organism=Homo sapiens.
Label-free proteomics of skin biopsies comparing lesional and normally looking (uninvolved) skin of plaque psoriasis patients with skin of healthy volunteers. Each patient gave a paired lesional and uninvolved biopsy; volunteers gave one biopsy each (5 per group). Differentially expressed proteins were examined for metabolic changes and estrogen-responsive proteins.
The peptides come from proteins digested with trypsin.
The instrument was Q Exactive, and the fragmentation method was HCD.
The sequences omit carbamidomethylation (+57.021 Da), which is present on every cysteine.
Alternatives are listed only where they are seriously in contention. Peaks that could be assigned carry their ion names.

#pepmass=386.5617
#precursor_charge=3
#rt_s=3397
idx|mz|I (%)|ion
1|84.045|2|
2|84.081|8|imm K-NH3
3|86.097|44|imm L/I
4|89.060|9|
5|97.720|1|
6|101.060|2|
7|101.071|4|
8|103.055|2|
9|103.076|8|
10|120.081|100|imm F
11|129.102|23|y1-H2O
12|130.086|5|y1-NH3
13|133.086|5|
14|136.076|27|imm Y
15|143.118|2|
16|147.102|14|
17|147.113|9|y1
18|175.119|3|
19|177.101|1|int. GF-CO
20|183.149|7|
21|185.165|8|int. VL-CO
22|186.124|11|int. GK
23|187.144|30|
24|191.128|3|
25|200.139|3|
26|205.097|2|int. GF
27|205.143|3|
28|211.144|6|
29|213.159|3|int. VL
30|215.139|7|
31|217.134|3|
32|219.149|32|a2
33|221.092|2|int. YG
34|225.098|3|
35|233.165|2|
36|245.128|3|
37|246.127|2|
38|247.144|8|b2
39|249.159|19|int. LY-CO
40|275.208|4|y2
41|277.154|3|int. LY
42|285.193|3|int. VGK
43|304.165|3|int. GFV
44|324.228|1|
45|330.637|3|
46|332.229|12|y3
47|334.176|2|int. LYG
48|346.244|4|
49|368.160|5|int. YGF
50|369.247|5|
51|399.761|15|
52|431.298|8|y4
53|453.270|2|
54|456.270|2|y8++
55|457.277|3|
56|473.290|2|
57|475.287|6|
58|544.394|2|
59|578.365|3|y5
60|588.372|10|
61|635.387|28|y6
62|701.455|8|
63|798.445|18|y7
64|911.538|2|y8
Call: FVLYGFVGKK
Estimated confidence: 99%
Chemical formula: C59H88N12O12
Calculated mass: 1156.6645 Da
Mass error: -1.0 ppm
Taxon: Homo sapiens
Stretches of unproven order: F1-V2
Probably mixed in: TLFPLIEAKK (3+, m/z 387.24): b2 215.139, y3 346.244, y4 475.287, y5 588.372, y6 701.455